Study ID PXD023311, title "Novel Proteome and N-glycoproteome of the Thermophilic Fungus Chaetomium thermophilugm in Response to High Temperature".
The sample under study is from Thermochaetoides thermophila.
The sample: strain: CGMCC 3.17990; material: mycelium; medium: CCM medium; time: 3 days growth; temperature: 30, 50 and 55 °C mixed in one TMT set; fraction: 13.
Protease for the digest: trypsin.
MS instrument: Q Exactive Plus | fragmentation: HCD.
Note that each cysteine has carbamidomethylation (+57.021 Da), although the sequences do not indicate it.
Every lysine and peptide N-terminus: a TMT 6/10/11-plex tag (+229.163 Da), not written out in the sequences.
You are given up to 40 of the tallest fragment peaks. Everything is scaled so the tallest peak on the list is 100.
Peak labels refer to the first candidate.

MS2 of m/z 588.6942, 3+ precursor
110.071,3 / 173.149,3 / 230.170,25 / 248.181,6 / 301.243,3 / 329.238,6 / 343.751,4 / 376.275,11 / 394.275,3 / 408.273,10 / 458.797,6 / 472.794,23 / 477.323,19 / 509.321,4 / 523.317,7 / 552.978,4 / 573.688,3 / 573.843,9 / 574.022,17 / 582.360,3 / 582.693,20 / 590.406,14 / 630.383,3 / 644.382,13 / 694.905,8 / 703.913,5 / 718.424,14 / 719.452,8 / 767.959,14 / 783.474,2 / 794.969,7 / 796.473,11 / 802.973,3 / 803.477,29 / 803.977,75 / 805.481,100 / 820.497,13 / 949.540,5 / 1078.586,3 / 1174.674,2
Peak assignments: 376.275 [y1], 477.323 [y2], 590.406 [y3], 719.452 [y4], 820.497 [y5], 949.540 [y6], 1078.586 [y7], 718.424 [y8^2], 329.238 [b1], 343.751 [b2^2], 408.273 [b3^2], 472.794 [b4^2], 523.317 [b5^2], 1174.674 [b6], 644.382 [b7^2], 694.905 [b8^2], 803.477 [y5-NH3], 301.243 [a1], 582.693 [precursor-H2O^3], 230.170 [intact tag]
Top hit: VKEETELTK [near certain]
Modified residues: only the fixed ones
Elemental formula: C70[13C]12H141N14[15N]3O24
Explained intensity: 46%
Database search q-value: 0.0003
Protein match: 26S proteasome regulatory subunit rpn11-like protein (CTHT_0055580, G0SC18)
Residues: 262-270
Observed mass: 1763.061 Da